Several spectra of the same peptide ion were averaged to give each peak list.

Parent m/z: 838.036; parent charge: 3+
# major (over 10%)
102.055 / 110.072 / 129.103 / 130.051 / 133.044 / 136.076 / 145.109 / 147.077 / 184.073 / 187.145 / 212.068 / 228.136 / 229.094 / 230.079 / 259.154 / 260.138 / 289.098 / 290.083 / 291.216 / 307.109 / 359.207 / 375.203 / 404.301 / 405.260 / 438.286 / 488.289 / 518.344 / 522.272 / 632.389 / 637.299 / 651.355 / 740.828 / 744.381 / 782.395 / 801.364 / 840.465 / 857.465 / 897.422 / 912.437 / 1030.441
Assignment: [iTRAQ4plex]-DVYDYNDNNYANC[Carbamidomethyl]DNINK[iTRAQ4plex]
Match confidence: strong, 90%
Modifications: an iTRAQ 4-plex tag on the N-terminus, carbamidomethylation on C13 and an iTRAQ 4-plex tag on K18
Elemental formula: C100[13C]6H154N28[15N]2O39S
Theoretical neutral mass: 2511.0852 Da
Explained intensity: 41%
Bonds covered: 8 of 17
Order not fixed by the main ion series: Y5-D14
Interpreted peaks: 291.216 is y1, 405.260 is y2, 518.344 is y3, 632.389 is y4, 260.138 is b1, 359.207 is b2, 522.272 is b3, 637.299 is b4, 133.044 is immonium C(cam), 136.076 is immonium Y, 145.109 is tag ion

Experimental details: The specimen is from Plasmodium falciparum. The peptide ions were fragmented by HCD.